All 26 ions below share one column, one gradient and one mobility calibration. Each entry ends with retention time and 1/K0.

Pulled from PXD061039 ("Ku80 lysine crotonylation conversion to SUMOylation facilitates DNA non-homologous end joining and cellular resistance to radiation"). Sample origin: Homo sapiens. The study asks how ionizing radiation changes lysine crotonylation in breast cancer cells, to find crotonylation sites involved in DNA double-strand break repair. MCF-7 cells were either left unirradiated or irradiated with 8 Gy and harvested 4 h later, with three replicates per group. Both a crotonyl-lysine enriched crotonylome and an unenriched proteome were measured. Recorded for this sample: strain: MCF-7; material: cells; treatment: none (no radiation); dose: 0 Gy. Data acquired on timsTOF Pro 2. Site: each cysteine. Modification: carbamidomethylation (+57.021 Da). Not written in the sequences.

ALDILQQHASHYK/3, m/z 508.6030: 15.7 min, 1/K0 0.779
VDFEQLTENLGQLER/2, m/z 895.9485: 71.3 min, 1/K0 1.105
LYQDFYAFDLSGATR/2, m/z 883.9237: 64.0 min, 1/K0 1.116
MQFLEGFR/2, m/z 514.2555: 45.4 min, 1/K0 0.858
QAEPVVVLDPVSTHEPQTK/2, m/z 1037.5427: 34.7 min, 1/K0 1.239
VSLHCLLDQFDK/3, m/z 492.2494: 53.4 min, 1/K0 0.782
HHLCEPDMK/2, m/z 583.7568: 2.3 min, 1/K0 0.890
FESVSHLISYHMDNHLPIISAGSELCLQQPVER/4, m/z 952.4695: 67.7 min, 1/K0 0.978
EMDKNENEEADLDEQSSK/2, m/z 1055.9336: 7.8 min, 1/K0 1.162
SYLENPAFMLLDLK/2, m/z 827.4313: 82.4 min, 1/K0 1.097
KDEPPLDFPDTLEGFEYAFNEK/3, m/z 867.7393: 79.8 min, 1/K0 0.982
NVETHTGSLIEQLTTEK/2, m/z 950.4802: 39.6 min, 1/K0 1.147
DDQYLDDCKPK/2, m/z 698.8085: 8.5 min, 1/K0 0.995
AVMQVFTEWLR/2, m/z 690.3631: 76.6 min, 1/K0 0.975
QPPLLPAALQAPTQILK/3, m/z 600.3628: 74.1 min, 1/K0 0.949
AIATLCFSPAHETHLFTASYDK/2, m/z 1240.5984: 49.8 min, 1/K0 1.351
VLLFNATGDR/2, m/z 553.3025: 34.3 min, 1/K0 0.890
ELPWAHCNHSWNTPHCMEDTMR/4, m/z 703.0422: 34.0 min, 1/K0 0.983
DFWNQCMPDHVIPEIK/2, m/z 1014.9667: 63.8 min, 1/K0 1.177
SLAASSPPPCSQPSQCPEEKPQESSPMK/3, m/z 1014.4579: 17.0 min, 1/K0 1.012
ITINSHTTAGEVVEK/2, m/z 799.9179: 15.0 min, 1/K0 1.053
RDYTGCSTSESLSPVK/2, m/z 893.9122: 13.9 min, 1/K0 1.115
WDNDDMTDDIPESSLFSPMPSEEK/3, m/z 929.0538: 71.6 min, 1/K0 0.992
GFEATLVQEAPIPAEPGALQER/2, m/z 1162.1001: 63.0 min, 1/K0 1.268
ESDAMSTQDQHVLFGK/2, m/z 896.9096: 25.2 min, 1/K0 1.171
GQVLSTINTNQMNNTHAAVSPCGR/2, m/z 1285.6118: 28.1 min, 1/K0 1.350